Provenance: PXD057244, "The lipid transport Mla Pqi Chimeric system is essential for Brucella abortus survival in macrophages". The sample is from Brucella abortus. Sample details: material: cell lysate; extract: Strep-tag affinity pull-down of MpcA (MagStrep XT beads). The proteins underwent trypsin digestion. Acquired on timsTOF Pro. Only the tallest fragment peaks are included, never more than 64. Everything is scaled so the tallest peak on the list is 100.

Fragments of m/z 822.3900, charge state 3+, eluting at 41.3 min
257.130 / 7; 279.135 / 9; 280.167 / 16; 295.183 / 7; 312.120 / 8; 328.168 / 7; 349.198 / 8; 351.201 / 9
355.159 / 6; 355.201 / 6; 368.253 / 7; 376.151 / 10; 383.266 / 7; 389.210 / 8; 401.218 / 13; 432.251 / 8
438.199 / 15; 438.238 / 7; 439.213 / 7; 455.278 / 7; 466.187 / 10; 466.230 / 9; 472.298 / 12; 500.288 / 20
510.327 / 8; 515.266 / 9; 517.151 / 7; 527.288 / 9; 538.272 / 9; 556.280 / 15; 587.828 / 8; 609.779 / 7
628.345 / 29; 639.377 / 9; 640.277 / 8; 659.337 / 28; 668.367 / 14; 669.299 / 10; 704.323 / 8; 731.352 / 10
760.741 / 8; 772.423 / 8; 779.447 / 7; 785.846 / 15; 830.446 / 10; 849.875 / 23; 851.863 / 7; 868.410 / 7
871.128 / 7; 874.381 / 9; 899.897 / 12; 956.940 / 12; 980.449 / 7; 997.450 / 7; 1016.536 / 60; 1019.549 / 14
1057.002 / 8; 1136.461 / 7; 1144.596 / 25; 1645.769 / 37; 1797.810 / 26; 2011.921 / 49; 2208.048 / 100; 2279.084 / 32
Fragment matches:
- y5, 640.277
- y7 +PH, 874.381
- y14^2, 849.875
- y15 +V, 1797.810
- y17 +TI, 2011.921
- y19 +PV, 2208.048
- y20 +A, 2279.084
- b4, 355.159
- b7 +VTI, 668.367
- y17-H2O^2, 997.450
- int PHC(cam)A, 466.187
- int PVTIV, 510.327
Proposed peptide: ADAPVTIVEYASLTC(cam)PHC(cam)ADFK (confidence 90%)
Formula: C108H165N27O35S2
Mass error: +3.2 ppm
Backbone bonds with an ion: 8 of 21
Measured neutral mass: 2464.148 Da
Residues whose order the peaks leave open: A1-D2, T6-I7, E9-C15, P16-H17, C18-K22
Another precursor seems to contribute: VGIMVQPFIPQSAEK [z=2] - b5 500.288, b6 628.345, y6 659.337, y7 772.423, y9 1016.536, y10 1144.596